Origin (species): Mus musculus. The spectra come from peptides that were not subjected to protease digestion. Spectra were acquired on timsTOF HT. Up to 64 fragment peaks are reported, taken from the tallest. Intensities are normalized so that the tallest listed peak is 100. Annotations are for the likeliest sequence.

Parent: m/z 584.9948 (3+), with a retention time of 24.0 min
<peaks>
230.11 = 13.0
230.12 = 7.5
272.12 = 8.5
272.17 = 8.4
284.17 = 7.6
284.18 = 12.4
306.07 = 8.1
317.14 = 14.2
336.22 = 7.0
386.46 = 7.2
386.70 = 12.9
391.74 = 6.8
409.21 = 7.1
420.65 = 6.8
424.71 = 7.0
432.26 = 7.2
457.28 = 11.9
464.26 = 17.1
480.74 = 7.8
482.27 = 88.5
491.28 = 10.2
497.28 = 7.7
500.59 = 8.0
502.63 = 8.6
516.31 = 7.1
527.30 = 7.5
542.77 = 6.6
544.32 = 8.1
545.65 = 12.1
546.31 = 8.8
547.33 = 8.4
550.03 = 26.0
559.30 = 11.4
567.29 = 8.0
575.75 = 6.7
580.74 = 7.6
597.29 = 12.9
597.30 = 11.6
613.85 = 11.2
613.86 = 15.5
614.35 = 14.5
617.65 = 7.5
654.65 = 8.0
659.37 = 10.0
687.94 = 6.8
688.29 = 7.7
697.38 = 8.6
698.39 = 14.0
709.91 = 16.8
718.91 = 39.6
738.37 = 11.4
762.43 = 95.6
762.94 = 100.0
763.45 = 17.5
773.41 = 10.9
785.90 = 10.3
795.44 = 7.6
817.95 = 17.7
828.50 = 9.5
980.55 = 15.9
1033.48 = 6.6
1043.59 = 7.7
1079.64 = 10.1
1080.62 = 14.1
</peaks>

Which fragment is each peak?
284.17,y2
482.27,y4
597.30,y5
795.44,y7
980.55,y9
1079.64,y10
613.85,y11^2
718.91,y13^2
762.43,y14^2
230.11,b2
317.14,b3
773.41,b7
464.26,y4-H2O
709.91,y13-H2O^2
817.95,y15-NH3^2
432.26,int. FVGK
457.28,int. PIFV
614.35,y11^2 iso1
762.94,y14^2 iso1

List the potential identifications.
TQSPIFVGKVVDPTHK
P(correct): 0.99